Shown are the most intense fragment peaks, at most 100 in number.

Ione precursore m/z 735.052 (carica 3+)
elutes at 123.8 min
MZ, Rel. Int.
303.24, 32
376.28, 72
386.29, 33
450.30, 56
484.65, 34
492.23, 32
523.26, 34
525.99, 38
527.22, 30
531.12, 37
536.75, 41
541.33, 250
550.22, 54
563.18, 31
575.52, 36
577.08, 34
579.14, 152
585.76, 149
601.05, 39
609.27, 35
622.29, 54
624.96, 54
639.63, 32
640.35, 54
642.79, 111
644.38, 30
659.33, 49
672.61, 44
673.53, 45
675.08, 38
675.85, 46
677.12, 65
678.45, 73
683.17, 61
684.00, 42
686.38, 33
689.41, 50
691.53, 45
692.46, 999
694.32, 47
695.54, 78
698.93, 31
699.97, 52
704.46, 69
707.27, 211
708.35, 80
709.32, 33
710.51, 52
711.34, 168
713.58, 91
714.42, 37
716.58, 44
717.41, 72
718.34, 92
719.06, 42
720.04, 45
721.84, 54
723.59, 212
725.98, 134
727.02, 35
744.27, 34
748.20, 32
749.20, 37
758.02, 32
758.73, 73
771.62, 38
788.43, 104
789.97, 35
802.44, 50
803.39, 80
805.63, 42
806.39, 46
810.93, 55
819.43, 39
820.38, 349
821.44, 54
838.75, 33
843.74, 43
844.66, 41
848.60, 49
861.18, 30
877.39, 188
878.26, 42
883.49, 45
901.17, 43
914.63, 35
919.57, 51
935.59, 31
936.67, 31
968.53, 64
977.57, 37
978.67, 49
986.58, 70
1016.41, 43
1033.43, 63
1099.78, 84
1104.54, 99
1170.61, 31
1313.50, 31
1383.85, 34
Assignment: [+229.1629]-ALMQDPTIANVLQEM[+15.9949]QR
Confidence: 99%
Other candidates: -
Modified residues: a TMT 6/10/11-plex tag on the N-terminus and oxidation on M15 | Matched intensity: 44% | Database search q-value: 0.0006 | Protein match: Hsp70-Hsp90 organizing protein 2 (PAPYR_10873, A0ABQ8U510) | Residues: 732-748 | Taxon: Paratrimastix pyriformis | Observed mass: 2202.134 Da | Order not fixed by the main ion series: A1-D5, P6-T7, Q16-R17
Assignments: 303.24 (y_2) | 386.29 (a_2) | 450.30 (y_3) | 541.33 (b_8-H2O 2+) | 579.14 (y_4) | 585.76 (b_9 2+) | 609.27 (y_10 2+) | 642.79 (b_10 2+) | 692.46 (b_11 2+) | 707.27 (y_5) | 788.43 (b_5) | 820.38 (y_6) | 821.44 (y_6 isotope) | 877.39 (b_14 2+) | 968.53 (b_7-H2O) | 986.58 (b_7) | 1033.43 (y_8) | 1099.78 (b_8) | 1104.54 (y_9) | 1170.61 (b_9)

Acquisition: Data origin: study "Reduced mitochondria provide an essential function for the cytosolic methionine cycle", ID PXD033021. Source species: Paratrimastix pyriformis. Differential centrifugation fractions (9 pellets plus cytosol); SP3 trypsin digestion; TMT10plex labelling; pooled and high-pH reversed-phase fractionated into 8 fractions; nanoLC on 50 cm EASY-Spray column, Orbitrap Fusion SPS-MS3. The sample: material: cells; tmt channels: differential centrifugation subcellular fractions (LOPIT). The digestion used trypsin. Instrument = Orbitrap Fusion; fragmentation = CID. Fragment masses are of low resolution, good to about 0.5 m/z.